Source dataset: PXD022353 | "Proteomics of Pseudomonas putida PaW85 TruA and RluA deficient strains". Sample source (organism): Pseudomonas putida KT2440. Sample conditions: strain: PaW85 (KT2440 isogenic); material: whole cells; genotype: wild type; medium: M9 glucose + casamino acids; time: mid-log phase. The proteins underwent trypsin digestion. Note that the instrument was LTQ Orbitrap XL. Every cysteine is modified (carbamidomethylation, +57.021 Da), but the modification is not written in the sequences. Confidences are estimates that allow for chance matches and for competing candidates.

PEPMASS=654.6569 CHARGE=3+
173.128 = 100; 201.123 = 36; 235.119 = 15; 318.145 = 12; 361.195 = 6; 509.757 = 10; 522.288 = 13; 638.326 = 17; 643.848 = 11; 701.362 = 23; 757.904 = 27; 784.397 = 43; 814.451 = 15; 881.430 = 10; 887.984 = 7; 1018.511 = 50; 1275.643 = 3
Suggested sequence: TVEDEISGLPHPVYYSR, very likely
Chemical formula: C88H132N22O29
Calculated monoisotopic mass: 1960.9531 Da
Mass error: -2.1 ppm
Share of listed intensity explained: 71%
Backbone bonds with an ion: 4 of 16
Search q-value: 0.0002
Precursor neutral mass: 1960.949 Da
Ion assignments:
173.128 = 100 [a2+]; 201.123 = 36 [b2+]; 235.119 = 15 [internal-PH]; 318.145 = 12 [?]; 361.195 = 6 [?]; 509.757 = 10 [y8++]; 522.288 = 13 [?]; 638.326 = 17 [b12++]; 643.848 = 11 [?]; 701.362 = 23 [?]; 757.904 = 27 [?]; 784.397 = 43 [y6+]; 814.451 = 15 [?]; 881.430 = 10 [y15++]; 887.984 = 7 [?]; 1018.511 = 50 [y8+]; 1275.643 = 3 [b12+]